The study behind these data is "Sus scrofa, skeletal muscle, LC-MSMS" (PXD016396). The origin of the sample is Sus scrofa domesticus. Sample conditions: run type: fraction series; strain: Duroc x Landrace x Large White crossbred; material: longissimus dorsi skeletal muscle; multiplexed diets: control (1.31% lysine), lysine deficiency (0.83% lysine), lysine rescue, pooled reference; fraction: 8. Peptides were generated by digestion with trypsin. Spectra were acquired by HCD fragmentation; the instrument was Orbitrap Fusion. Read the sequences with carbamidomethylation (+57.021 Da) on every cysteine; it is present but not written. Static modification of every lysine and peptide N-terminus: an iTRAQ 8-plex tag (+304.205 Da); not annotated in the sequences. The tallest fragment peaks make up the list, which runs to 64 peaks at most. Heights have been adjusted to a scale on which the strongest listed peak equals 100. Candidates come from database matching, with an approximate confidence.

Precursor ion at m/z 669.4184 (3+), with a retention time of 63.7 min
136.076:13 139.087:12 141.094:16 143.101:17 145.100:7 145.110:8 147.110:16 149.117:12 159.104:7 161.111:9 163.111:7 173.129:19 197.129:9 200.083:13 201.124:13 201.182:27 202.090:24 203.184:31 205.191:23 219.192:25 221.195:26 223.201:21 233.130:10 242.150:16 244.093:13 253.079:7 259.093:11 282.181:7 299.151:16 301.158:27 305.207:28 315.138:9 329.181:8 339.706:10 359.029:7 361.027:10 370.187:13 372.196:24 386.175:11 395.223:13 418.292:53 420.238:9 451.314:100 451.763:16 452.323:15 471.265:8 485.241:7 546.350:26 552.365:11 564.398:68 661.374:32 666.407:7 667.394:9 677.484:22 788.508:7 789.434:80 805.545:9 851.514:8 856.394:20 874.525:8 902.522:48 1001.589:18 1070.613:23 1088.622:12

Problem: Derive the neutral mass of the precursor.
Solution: Applying (m/z − 1.00728) × 3 yields 2005.233 Da.

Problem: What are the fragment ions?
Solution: y1 451.314 | y2 564.398 | y3 677.484 | y4 805.545 | b1 418.292 | b2 546.350 | b3 661.374 | b4 789.434 | b5 902.522 | b6 1001.589 | b7 1088.622 | y4-NH3 788.508 | b7-H2O 1070.613 | a5 874.525 | internal-QL 242.150 | internal-QD 244.093 | internal-SLQ 329.181 | tag ion 305.207

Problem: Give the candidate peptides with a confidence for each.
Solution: IQDQLVSLQILK
Conf.: near certain

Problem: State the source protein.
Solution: Ig-like domain-containing protein (A0A5G2QM05), residues 402 to 413; number of other genes with the same peptide: 3.